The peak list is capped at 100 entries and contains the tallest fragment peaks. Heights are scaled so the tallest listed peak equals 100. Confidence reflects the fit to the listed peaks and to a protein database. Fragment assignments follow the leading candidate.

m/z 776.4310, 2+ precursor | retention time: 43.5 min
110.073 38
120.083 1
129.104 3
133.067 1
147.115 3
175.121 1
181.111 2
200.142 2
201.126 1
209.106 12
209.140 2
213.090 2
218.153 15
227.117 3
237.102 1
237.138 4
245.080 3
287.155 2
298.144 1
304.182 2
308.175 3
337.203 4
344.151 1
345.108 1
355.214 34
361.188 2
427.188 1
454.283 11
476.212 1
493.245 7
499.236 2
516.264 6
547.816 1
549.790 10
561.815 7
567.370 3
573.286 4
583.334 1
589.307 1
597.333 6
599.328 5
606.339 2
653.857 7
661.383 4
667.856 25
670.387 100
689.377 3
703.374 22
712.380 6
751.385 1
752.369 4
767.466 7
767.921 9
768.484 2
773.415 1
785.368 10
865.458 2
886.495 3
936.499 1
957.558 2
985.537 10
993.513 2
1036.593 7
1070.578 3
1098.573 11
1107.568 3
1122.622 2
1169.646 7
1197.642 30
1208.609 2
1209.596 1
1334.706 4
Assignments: 147.115 y(1) +K; 218.153 y(2) +A; 355.214 y(3) +H; 454.283 y(4) +V; 567.370 y(5) +I; 1036.593 y(10); 670.387 y(12)²⁺ +FR; 213.090 b(2) +PD; 516.264 b(4) +FR; 785.368 b(7) +PGD; 493.245 b(9)²⁺ +TV; 1098.573 b(10) +I; 549.790 b(10)²⁺; 1197.642 b(11) +V; 599.328 b(11)²⁺; 1334.706 b(12) +H; 667.856 b(12)²⁺; 703.374 b(13)²⁺ +A; 129.104 y(1)-H2O; 200.142 y(2)-H2O; 201.126 y(2)-NH3; 337.203 y(3)-H2O; 661.383 y(12)-H2O²⁺; 499.236 b(4)-NH3; 1070.578 a(10); 1169.646 a(11); 767.921 prec-NH3²⁺; 181.111 internal HA-CO; 209.106 internal HA; 237.138 internal VH; 304.182 internal FR; 308.175 internal VHA; 110.073 H immonium; 120.083 F immonium
Proposed sequence: PDFRPGDTVIVHAK
Confidence: confident, 99%
Close rivals: none
Modified residues: none
Monoisotopic mass: 1550.8205 Da
Intensity explained: 79%
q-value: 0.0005
From protein: Large ribosomal subunit protein bL19 (rplS, A0A1D2L9U0)
Protein's organism: Brochothrix thermosphacta

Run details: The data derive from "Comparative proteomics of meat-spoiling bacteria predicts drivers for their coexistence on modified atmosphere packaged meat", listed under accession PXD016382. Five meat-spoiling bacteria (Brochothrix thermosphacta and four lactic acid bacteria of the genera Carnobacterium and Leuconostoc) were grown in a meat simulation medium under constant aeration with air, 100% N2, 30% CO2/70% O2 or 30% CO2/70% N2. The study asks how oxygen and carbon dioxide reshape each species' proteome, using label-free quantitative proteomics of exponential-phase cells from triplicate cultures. The protease here was trypsin. The peptide ions were fragmented by HCD; the mass spectrometer was Q Exactive HF-X.